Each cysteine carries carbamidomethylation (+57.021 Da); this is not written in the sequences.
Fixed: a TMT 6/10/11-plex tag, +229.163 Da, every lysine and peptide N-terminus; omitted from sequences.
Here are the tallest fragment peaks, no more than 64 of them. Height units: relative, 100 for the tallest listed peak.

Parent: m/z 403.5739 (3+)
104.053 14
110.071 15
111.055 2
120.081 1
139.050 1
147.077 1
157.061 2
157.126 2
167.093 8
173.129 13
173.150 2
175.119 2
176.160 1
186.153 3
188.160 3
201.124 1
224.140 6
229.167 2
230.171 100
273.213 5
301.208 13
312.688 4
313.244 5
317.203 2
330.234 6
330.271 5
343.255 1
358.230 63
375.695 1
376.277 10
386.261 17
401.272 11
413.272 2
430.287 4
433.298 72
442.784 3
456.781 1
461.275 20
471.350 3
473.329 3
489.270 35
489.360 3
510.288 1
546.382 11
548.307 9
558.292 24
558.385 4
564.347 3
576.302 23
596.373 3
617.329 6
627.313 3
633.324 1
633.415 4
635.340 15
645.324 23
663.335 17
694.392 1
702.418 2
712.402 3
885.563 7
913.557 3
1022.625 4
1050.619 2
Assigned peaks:
- y2+, 433.298
- y3+, 546.382
- y4+, 633.415
- b1+, 301.208
- b2+, 358.230
- b3+, 489.270
- b4+, 576.302
- b5+, 663.335
- b4-H2O+, 558.292
- b5-H2O+, 645.324
- a1+, 273.213
- a2+, 330.234
- a3+, 461.275
- a4+, 548.307
- a5+, 635.340
- SL-CO internal, 173.129
- SL internal, 201.124
- LK internal, 471.350
- SLK internal, 558.385
- imm(M), 104.053
- tag ion, 230.171
Top candidate: AGMSSLKG
Certainty: confident
Not ruled out: none close
Modifications: only the fixed ones; Error: -0.1 ppm; Share of listed intensity explained: 74%; Backbone bonds with an ion: 6 of 7; Measured neutral mass: 1207.700 Da

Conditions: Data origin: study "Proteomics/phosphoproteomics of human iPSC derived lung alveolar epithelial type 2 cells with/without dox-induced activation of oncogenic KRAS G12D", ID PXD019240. Biological source: Homo sapiens. Experimental condition: strain: iPSC line with NKX2-1 GFP and SFTPC tdTomato reporters; material: iPSC-derived alveolar epithelial type 2 cells; genotype: doxycycline-inducible KRAS G12D in AAVS1; extract: whole proteome; tmt mix: doxycycline vs vehicle. Proteins were proteolysed with trypsin. The mass spectrometer used for acquisition was Q Exactive HF-X. The software merged each recognised isotope cluster into one peak at charge 1.